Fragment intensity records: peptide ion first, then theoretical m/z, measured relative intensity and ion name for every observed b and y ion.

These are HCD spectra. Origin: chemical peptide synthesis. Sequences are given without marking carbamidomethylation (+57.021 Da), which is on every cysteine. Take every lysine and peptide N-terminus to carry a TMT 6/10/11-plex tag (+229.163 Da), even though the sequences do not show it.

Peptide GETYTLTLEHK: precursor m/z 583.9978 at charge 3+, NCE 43
[257.171, 440] y2 2+,
[287.192, 60] b1,
[321.692, 30] y3 2+,
[376.276, 1000] y1,
[378.234, 20] y4 2+,
[416.234, 270] b2,
[428.758, 20] y5 2+,
[513.335, 610] y2,
[517.282, 590] b3,
[642.377, 220] y3,
[680.345, 490] b4,
[755.461, 100] y4,
[781.393, 480] b5,
[856.509, 60] y5,
[894.477, 120] b6,
[969.593, 10] y6,
[995.525, 60] b7

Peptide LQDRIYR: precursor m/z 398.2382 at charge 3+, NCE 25
[175.119, 260] y1,
[226.137, 40] y3 2+,
[304.187, 1000] y4 2+,
[338.182, 330] y2,
[343.254, 180] b1,
[361.701, 30] y5 2+,
[371.724, 320] b4 2+,
[425.730, 70] y6 2+,
[428.266, 140] b5 2+,
[451.266, 350] y3,
[471.313, 140] b2,
[509.798, 360] b6 2+,
[586.340, 500] b3,
[607.367, 10] y4

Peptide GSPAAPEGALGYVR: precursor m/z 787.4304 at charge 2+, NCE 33
[175.119, 510] y1,
[274.187, 50] y2,
[287.192, 370] b1,
[374.224, 1000] b2,
[437.251, 30] y3,
[471.276, 20] b3,
[481.259, 30] y9 2+,
[494.272, 80] y4,
[542.314, 400] b4,
[600.822, 30] y12 2+,
[607.356, 40] y5,
[613.351, 860] b5,
[644.338, 10] y13 2+,
[678.393, 30] y6,
[710.403, 20] b6,
[735.415, 430] y7,
[839.446, 200] b7,
[864.457, 30] y8,
[896.468, 60] b8,
[961.510, 500] y9,
[967.505, 170] b9,
[1032.547, 140] y10,
[1080.589, 70] b10,
[1103.584, 70] y11,
[1137.610, 90] b11,
[1200.637, 420] y12,
[1287.669, 70] y13,
[1300.673, 70] b12,
[1399.742, 50] b13

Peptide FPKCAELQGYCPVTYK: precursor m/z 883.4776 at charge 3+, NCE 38
[376.276, 840] y1,
[377.239, 570] b1,
[416.278, 70] b3 2+,
[418.758, 40] y5 2+,
[474.291, 30] b2,
[496.294, 120] b4 2+,
[498.773, 40] y6 2+,
[531.812, 160] b5 2+,
[539.339, 520] y2,
[596.333, 1000] b6 2+,
[640.387, 890] y3,
[652.875, 350] b7 2+,
[716.905, 570] b8 2+,
[739.455, 170] y4,
[745.416, 520] b9 2+,
[826.947, 160] b10 2+,
[831.549, 30] b3,
[836.508, 750] y5,
[906.963, 110] b11 2+,
[996.539, 160] y6,
[1005.023, 20] b13 2+,
[1055.547, 10] b14 2+,
[1062.617, 30] b5,
[1136.597, 70] y15 2+,
[1159.602, 30] y7,
[1191.660, 100] b6,
[1216.623, 80] y8,
[1304.744, 50] b7,
[1344.682, 20] y9,
[1432.802, 30] b8,
[1489.824, 20] b9

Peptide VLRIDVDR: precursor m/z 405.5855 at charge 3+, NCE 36
[175.119, 1000] y1,
[290.146, 100] y2,
[299.716, 240] b3 2+,
[329.239, 420] b1,
[356.258, 20] b4 2+,
[387.217, 20] y6 2+,
[389.214, 480] y3,
[413.771, 720] b5 2+,
[442.323, 210] b2,
[443.759, 100] y7 2+,
[463.305, 50] b6 2+,
[504.241, 360] y4,
[520.819, 250] b7 2+,
[617.325, 180] y5,
[886.510, 30] y7

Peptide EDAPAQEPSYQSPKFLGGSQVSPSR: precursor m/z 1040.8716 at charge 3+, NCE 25
[359.204, 200] y3,
[446.236, 120] y4,
[474.240, 1000] b2,
[545.277, 380] b3,
[713.367, 110] b5,
[794.954, 260] y13 2+,
[838.470, 170] y14 2+,
[841.425, 120] b6,
[874.438, 170] y9,
[902.499, 90] y15 2+,
[970.468, 620] b7,
[984.031, 70] y16 2+,
[987.522, 320] y10,
[994.012, 120] b14 2+,
[1027.547, 130] y17 2+,
[1067.547, 120] b15 2+,
[1076.073, 690] y18 2+,
[1124.089, 130] b16 2+,
[1140.595, 160] y19 2+,
[1288.669, 410] y22 2+,
[1324.188, 630] y23 2+,
[1338.189, 90] b21 2+,
[1381.706, 190] b22 2+,
[1532.707, 60] b12

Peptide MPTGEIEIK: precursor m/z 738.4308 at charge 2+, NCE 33
[361.211, 840] b1,
[376.276, 460] y1,
[489.360, 250] y2,
[558.329, 120] y8 2+,
[559.311, 20] b3,
[618.402, 180] y3,
[731.486, 140] y4,
[745.375, 140] b5,
[858.459, 80] b6,
[860.529, 30] y5,
[917.551, 120] y6,
[987.502, 200] b7,
[1018.598, 40] y7,
[1100.586, 100] b8,
[1115.651, 1000] y8